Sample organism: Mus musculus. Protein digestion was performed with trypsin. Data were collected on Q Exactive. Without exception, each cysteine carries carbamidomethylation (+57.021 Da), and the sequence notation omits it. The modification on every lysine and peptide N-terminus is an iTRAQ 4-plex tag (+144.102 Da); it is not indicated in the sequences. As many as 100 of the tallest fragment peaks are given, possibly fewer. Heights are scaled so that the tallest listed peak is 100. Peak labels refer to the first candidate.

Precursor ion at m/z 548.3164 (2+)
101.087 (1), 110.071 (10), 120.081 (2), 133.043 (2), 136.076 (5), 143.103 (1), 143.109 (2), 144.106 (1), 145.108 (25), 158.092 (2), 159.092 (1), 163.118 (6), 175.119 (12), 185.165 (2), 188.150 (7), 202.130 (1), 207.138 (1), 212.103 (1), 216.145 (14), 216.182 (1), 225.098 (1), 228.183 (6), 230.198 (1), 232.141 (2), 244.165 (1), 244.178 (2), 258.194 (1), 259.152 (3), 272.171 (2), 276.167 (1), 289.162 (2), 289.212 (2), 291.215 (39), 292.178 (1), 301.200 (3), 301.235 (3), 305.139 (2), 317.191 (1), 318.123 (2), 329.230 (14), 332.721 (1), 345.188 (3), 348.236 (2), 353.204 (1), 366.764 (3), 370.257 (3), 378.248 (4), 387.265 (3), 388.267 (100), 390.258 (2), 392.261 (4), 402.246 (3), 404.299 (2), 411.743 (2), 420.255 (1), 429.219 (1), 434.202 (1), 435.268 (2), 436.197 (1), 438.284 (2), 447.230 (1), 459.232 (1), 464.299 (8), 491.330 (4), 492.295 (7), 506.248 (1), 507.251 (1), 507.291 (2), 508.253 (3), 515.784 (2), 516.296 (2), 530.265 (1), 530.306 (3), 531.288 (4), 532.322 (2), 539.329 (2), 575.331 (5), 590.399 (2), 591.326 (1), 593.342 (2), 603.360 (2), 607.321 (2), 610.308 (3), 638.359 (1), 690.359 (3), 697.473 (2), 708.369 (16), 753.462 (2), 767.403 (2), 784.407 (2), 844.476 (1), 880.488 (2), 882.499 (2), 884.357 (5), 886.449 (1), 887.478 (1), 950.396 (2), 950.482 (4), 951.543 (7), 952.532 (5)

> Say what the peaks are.
136.08,Imm-Y
145.11,cleaved tag
188.15,a1
216.15,b1
291.22,y1
301.24,a2
329.23,b2
370.26,y2-18
388.27,y2
464.30,a3
492.30,b3
575.33,b4-18
593.34,b4
690.36,b5-18
708.37,b5
767.40,y5
880.49,y6

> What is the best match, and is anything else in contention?
ALYTDPK
Estimated probability: 95%
Other possibilities: n/a

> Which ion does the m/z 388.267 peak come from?
It is y2 at m/z 388.267: the last 2 residues (PK), charge 1+.

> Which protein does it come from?
Retinoid-inducible serine carboxypeptidase (Scpep1, Q920A5), residues 401 to 407.